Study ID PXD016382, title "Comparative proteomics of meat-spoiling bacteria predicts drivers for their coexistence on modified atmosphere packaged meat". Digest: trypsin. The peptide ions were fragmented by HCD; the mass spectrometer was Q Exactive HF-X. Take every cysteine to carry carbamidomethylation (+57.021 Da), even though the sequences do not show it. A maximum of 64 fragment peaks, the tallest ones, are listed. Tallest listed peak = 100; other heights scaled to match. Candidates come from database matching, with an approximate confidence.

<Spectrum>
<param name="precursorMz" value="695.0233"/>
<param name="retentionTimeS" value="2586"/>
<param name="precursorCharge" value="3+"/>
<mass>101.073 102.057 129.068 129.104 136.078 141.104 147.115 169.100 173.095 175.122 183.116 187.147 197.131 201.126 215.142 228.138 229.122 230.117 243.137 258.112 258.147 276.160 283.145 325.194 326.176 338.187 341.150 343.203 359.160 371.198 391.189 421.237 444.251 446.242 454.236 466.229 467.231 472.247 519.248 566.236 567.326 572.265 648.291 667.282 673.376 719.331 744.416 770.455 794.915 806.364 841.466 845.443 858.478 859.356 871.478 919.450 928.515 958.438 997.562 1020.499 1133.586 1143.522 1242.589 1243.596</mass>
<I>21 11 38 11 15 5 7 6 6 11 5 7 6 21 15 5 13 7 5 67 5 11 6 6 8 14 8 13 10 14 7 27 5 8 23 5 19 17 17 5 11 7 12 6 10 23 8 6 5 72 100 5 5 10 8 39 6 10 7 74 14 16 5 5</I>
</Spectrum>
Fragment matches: y1 at 175.122; y4 at 446.242; y6 at 673.376; y7 at 744.416; y8 at 841.466; y8^2+ at 421.237; y10 at 997.562; b8 at 958.438; b10 at 1143.522; b10^2+ at 572.265; b11 at 1242.589; internal PAN at 283.145; internal GVPA at 325.194; internal SHI at 338.187; Q immonium at 101.073; E immonium at 102.057; Y immonium at 136.078; b11 isotope at 1243.596
Candidates, best first:
1. YNSHIDEVQGVPANLAAER (prob. 90%)
Modified residues: none
Molecular formula: C89H139N27O31
Precursor error: +16.8 ppm
Share of listed intensity explained: 30%
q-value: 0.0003
Protein match: Alcohol dehydrogenase (eutG, A0A1D2KHZ6)
Protein's organism: Brochothrix thermosphacta
Stretches of unproven order: Y1-V8, N14-L15, A16-E18
Looks chimeric with: GAEITISAEGADEK/2 at m/z 695.85, with b2 at 129.068; y1 at 147.115; b3 at 258.112; y2 at 276.160; b4 at 371.198; y3 at 391.189; b5 at 472.247; y5 at 519.248; y6 at 648.291; y7 at 719.331; y8 at 806.364; y9 at 919.450; y10 at 1020.499; y11 at 1133.586